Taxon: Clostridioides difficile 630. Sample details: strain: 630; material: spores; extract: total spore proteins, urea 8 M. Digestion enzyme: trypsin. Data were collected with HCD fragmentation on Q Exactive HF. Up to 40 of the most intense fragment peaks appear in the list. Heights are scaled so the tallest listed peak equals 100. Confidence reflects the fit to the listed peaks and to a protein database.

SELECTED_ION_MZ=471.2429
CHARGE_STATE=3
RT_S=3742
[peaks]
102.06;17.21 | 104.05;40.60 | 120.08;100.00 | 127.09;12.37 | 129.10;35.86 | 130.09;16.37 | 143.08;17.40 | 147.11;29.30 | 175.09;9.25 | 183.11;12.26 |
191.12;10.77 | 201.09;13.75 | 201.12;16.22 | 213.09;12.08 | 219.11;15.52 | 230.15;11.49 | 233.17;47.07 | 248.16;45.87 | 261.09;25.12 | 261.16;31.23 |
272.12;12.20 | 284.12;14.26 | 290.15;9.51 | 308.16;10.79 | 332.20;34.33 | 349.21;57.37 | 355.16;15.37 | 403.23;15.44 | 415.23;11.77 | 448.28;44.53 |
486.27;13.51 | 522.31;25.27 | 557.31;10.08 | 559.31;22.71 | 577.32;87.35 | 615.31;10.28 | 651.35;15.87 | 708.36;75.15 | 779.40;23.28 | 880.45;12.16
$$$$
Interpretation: LFAAETAMEVTTK (0.99)
Chemical formula: C62H102N14O21S
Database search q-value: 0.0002
Protein: Butyryl-CoA dehydrogenase (bcd2, Q18AQ1)
Protein positions: 320-332
Organism: Clostridioides difficile
Residues whose order the peaks leave open: L1-F2
Fragment assignments: {"immonium E": 102.06, "immonium M": 104.05, "immonium F": 120.08, "y1-H2O": 129.10, "y1-NH3": 130.09, "internal AA": 143.08, "y1": 147.11, "internal VT-H2O": 183.11, "internal FA-CO": 191.12, "internal AE": 201.09, "internal VT": 201.12, "internal FA": 219.11, "y2-H2O": 230.15, "a2": 233.17, "y2": 248.16, "internal ME": 261.09, "b2": 261.16, "internal AAE": 272.12, "internal FAA": 290.15, "b3": 332.20, "y3": 349.21, "b4": 403.23, "y4": 448.28, "y5-H2O": 559.31, "y5": 577.32, "b6-H2O": 615.31, "y6": 708.36, "y7": 779.40, "y8": 880.45}